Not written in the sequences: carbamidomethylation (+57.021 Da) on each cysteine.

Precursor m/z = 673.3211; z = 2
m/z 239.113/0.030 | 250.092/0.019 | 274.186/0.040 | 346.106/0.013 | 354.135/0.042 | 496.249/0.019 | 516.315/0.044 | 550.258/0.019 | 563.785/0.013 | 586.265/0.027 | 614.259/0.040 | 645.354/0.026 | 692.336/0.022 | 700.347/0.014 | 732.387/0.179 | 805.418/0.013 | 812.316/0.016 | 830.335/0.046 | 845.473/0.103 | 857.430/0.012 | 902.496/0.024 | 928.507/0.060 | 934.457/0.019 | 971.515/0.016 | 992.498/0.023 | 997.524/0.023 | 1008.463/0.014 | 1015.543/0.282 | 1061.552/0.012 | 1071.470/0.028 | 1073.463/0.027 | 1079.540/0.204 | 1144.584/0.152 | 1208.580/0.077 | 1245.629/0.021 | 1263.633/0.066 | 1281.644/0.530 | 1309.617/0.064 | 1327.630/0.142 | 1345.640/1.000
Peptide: HESM[+15.9949]ISELEVR - 99%
Modifications: oxidation on M4 | Calculated mass: 1344.6344 Da | Explained intensity: 69% | Protein match: Myosin-11 (Myh11, O08638) | Protein positions: 1032-1042 | Measured neutral mass: 1344.628 Da | Order not fixed by the main ion series: L8-E9
Annotation: 239.113: a2 | 274.186: y2 | 354.135: b3 | 516.315: y4 | 550.258: b5-CH4SO | 586.265: b10++ | 614.259: b5 | 645.354: y5 | 732.387: y6 | 812.316: b7-H2O | 830.335: b7 | 845.473: y7 | 928.507: y8-CH4SO | 992.498: y8 | 1008.463: b9-CH4SO | 1015.543: y9-CH4SO | 1079.540: y9 | 1144.584: y10-CH4SO | 1208.580: y10 | 1345.640: precursor

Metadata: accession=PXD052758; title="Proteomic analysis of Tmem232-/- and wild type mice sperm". The biological source of the sample is Mus musculus. The sample: material: sperm from caudal epididymis; time: 8 weeks old; multiplexed genotypes: Tmem232 knockout and wild type. Protease for the digest: trypsin. Instrument used: timsTOF Pro. The peak lists were processed by MaxQuant, which moves fragments of known charge to their 1+ m/z.